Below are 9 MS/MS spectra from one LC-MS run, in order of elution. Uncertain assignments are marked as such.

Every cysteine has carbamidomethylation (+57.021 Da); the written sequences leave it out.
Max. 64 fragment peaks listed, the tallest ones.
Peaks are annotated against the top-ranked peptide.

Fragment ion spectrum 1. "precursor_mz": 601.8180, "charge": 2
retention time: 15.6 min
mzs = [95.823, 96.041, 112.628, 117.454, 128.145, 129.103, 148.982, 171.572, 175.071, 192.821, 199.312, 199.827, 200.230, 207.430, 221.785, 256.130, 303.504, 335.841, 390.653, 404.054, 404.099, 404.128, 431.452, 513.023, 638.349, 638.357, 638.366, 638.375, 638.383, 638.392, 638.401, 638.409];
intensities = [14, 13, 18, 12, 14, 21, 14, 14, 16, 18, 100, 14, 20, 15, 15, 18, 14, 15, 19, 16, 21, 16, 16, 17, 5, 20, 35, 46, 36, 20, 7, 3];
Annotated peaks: 638.375 [y5], 175.071 [b2 +SS], 256.130 [b3-H2O]
First choice: SSVYQPTHKR (possible)

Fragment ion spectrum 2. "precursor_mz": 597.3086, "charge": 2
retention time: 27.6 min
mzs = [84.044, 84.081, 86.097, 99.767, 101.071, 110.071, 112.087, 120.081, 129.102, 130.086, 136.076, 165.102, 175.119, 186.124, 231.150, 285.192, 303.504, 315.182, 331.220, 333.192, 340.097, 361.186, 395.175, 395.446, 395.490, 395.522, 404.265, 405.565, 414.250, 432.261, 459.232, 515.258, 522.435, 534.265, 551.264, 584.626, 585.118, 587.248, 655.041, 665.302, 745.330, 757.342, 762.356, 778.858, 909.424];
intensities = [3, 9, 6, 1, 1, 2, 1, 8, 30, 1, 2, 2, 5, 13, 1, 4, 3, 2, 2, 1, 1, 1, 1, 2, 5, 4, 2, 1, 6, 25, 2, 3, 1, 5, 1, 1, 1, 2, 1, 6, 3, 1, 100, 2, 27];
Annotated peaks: 175.119 [y1 +R], 534.265 [y5], 665.302 [y6 +M], 762.356 [y7 +P], 909.424 [y8 +F], 285.192 [b3 +VGK], 432.261 [b4 +F], 745.330 [y7-NH3], 414.250 [b4-H2O], 129.102 [a2], 404.265 [a4], 186.124 [int GK], 333.192 [int GKF], 84.081 [Imm-K-NH3], 112.087 [Imm-R-NH3], 120.081 [Imm-F]
First choice: VGKFPMSANSR (confident)

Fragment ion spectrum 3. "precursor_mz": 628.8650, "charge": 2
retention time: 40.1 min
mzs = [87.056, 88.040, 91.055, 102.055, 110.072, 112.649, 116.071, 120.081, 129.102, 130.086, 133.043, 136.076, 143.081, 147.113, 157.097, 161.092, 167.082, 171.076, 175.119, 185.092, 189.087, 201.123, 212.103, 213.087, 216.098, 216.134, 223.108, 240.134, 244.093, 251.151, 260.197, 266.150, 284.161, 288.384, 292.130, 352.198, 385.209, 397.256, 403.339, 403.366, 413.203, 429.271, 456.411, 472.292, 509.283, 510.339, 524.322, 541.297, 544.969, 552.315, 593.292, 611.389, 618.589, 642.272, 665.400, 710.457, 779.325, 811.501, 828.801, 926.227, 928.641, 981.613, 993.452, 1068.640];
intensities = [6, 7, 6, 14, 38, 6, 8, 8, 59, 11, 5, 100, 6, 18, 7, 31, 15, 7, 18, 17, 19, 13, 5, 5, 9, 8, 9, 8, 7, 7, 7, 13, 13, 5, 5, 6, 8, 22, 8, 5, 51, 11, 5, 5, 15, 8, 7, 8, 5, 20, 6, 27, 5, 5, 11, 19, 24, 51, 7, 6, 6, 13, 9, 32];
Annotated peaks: 147.113 [y1 +K], 260.197 [y2 +I], 397.256 [y3 +H], 510.339 [y4 +L], 611.389 [y5 +T], 710.457 [y6 +V], 811.501 [y7 +T], 981.613 [y9 +GL], 1068.640 [y10 +S], 189.087 [b2 +TS], 129.102 [y1-H2O], 130.086 [y1-NH3], 171.076 [b2-H2O], 161.092 [a2], 352.198 [int TLH], 110.072 [Imm-H]
First choice: TSSGLTVTLHIK (confident)

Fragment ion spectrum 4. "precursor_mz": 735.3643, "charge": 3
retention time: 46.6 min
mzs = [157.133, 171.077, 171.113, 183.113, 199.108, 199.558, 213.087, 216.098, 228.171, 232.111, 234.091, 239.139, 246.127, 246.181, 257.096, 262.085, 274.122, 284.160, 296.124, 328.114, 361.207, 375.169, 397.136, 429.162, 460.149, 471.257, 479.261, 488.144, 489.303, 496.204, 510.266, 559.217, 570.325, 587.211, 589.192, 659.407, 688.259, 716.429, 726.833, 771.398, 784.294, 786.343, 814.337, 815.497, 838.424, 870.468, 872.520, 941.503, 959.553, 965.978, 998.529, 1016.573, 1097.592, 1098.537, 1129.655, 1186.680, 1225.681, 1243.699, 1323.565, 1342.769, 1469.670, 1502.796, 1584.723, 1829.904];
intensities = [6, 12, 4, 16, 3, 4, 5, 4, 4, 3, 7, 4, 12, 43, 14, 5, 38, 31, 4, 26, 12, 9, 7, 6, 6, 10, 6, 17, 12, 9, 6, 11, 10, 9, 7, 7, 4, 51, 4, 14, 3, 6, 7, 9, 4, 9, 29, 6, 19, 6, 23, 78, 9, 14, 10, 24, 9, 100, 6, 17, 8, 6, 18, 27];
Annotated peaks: 246.181 [y2 +VK], 361.207 [y3 +D], 489.303 [y4 +K], 659.407 [y6 +GL], 716.429 [y7 +G], 815.497 [y8 +V], 872.520 [y9 +G], 959.553 [y10 +S], 1016.573 [y11 +G], 1129.655 [y12 +L], 1186.680 [y13 +G], 1243.699 [y14 +G], 1342.769 [y15 +V], 1502.796 [y16 +C], 1829.904 [y19 +PDD], 965.978 [y20++ +T], 274.122 [b2 +IC], 375.169 [b3 +T], 228.171 [y2-H2O], 1225.681 [y14-H2O], 246.127 [a2], 171.113 [int GL], 199.108 [int TP], 213.087 [int PD], 234.091 [int CT-CO], 262.085 [int CT], 328.114 [int PDD], 429.162 [int TPDD], 488.144 [int PDDC], 587.211 [int PDDCV]
First choice: ICTPDDCVGGLGSGVGGLKDVK (confident)

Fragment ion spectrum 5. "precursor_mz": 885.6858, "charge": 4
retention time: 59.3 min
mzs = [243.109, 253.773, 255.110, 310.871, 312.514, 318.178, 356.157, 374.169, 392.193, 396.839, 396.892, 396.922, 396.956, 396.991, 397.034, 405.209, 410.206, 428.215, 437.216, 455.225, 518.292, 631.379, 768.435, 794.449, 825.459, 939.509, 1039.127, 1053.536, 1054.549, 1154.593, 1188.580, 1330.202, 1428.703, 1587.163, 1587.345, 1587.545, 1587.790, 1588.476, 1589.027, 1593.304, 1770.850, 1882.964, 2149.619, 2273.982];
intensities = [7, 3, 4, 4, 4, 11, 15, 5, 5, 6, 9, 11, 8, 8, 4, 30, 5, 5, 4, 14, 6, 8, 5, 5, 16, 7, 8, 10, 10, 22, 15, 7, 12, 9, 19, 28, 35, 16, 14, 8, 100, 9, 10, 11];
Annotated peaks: 318.178 [y4], 405.209 [y5 +S], 518.292 [y6 +I], 631.379 [y7 +L], 768.435 [y8 +H], 825.459 [y9 +G], 939.509 [y10 +N], 1053.536 [y11 +N], 1154.593 [y12 +T], 374.169 [b4], 255.110 [b3-H2O], 356.157 [b4-H2O], 455.225 [b5-H2O]
First choice: GTNTVNQICQGVHEGGIFSLCLTNNGHLISGGGK (probable)

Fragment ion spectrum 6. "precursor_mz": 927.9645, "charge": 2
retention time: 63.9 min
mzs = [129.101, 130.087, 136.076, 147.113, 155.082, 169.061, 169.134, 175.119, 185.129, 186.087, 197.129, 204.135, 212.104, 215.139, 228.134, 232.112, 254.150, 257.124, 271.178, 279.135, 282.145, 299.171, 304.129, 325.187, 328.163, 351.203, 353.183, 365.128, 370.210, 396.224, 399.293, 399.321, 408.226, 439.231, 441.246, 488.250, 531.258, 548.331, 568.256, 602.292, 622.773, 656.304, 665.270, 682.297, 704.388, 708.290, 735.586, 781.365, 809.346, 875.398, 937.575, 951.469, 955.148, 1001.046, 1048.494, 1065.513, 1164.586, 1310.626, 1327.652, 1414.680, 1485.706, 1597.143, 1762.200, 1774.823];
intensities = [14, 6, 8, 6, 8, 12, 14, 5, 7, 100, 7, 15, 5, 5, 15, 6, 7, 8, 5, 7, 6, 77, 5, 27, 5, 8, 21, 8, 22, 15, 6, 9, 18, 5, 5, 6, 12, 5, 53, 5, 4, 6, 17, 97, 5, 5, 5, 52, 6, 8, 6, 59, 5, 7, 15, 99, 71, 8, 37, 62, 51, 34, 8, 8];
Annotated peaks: 147.113 [y1 +K], 204.135 [y2 +G], 351.203 [y3 +F], 408.226 [y4 +G], 568.256 [y5 +C], 682.297 [y6 +N], 781.365 [y7 +V], 951.469 [y9 +GL], 1065.513 [y10 +N], 1164.586 [y11 +V], 1327.652 [y12 +Y], 1414.680 [y13 +S], 1485.706 [y14 +A], 186.087 [b2 +AN], 299.171 [b3 +L], 370.210 [b4 +A], 441.246 [b5 +A], 129.101 [y1-H2O], 130.087 [y1-NH3], 665.270 [y6-NH3], 1048.494 [y10-NH3], 1310.626 [y12-NH3], 169.061 [b2-NH3], 282.145 [b3-NH3], 353.183 [b4-NH3], 271.178 [a3], 185.129 [int LA], 228.134 [int NL], 365.128 [int CGF], 136.076 [Imm-Y]
First choice: ANLAASYVNGLVNCGFGK (confident)

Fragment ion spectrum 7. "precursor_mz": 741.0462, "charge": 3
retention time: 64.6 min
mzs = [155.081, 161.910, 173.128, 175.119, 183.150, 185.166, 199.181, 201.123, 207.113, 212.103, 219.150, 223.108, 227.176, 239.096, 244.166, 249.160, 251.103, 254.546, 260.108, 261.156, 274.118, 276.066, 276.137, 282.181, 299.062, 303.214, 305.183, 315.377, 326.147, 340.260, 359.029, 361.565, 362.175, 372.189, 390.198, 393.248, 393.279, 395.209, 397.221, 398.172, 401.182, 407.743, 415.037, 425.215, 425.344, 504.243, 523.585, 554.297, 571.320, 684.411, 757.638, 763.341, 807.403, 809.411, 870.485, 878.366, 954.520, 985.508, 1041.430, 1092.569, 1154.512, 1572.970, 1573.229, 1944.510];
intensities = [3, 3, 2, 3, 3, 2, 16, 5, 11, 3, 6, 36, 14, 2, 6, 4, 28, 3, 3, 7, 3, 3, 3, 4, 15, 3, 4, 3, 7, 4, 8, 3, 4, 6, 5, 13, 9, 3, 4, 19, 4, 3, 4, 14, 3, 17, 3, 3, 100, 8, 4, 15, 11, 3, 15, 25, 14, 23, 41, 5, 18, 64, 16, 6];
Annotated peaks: 261.156 [y2 +NK], 390.198 [y3 +E], 504.243 [y4 +N], 763.341 [y6 +CV], 878.366 [y7 +D], 1041.430 [y8 +Y], 1154.512 [y9 +I], 227.176 [b2 +IL], 340.260 [b3 +L], 954.520 [b10], 372.189 [y3-H2O], 199.181 [a2]
First choice: ILLAQSGVDGIIYDCVNENK (confident)

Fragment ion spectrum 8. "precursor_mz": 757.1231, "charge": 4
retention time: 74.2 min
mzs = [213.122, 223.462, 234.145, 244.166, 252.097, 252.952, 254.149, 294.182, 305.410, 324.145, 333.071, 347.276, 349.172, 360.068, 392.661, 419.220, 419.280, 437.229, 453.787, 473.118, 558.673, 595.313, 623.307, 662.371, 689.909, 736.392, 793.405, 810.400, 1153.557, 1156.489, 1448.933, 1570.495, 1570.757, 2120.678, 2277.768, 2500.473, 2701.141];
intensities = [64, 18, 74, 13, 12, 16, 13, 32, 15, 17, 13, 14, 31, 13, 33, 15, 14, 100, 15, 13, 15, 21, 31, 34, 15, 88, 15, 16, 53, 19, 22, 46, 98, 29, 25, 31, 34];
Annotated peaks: 234.145 [y2 +SK], 349.172 [y3 +D], 662.371 [y6 +SII], 793.405 [y7 +M], 1153.557 [y10 +SCI], 437.229 [b3 +LWH], 623.307 [b4 +W], 736.392 [b5 +I], 419.220 [b3-H2O], 595.313 [a4]
First choice: LWHWIPATGQTVDETHSCIMSIIDSK (probable)

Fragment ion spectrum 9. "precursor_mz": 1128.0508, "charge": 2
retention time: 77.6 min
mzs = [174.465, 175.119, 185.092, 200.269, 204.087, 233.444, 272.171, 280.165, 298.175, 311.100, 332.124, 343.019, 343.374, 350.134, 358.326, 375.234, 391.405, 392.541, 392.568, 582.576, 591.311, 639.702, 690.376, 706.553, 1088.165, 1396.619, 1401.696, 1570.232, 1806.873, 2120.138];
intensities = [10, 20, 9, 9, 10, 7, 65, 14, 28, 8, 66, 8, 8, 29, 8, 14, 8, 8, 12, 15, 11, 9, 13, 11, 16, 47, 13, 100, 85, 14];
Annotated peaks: 175.119 [y1 +R], 375.234 [y3 +SI], 591.311 [y5 +TD], 690.376 [y6 +V], 1396.619 [y12], 1806.873 [y16], 350.134 [b3 +DSF], 332.124 [b3-H2O], 185.092 [int PS], 280.165 [int PSI-H2O], 298.175 [int PSI]
First choice: DSFVPSIINFNTDDVTDSIR (probable)

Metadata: This sample is of Schistosoma mansoni origin. Sample details: material: esophageal fragment; time: adult, 45 days after mouse infection. Peptides were generated by digestion with trypsin.